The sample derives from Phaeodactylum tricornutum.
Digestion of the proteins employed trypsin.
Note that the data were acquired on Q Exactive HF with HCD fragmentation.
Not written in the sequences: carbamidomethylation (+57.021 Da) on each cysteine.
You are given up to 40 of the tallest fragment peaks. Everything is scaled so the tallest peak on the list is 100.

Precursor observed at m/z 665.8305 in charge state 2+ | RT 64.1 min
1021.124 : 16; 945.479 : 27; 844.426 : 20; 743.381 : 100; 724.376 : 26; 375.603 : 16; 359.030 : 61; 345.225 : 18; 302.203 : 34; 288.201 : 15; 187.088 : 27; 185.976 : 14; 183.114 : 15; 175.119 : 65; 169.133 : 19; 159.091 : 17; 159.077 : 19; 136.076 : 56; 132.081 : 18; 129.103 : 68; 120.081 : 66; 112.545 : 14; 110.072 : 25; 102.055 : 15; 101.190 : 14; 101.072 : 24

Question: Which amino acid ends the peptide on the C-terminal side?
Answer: It is arginine (R).

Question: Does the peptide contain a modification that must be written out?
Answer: No, nothing to report.

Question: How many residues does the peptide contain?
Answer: 11 residues.

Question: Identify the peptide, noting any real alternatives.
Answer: AWQTTPWDVAR
Chance of being right: 99%
Lower-ranked matches: none in contention

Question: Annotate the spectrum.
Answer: immonium Q = 101.072, immonium W = 159.091, y1+ = 175.119, y3+ = 345.225, y6+ = 743.381, y7+ = 844.426, y8+ = 945.479

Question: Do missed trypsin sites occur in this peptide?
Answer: None were missed.

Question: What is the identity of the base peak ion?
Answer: Identity of m/z 743.381: y6+ - the last 6 residues (PWDVAR), charge 1+.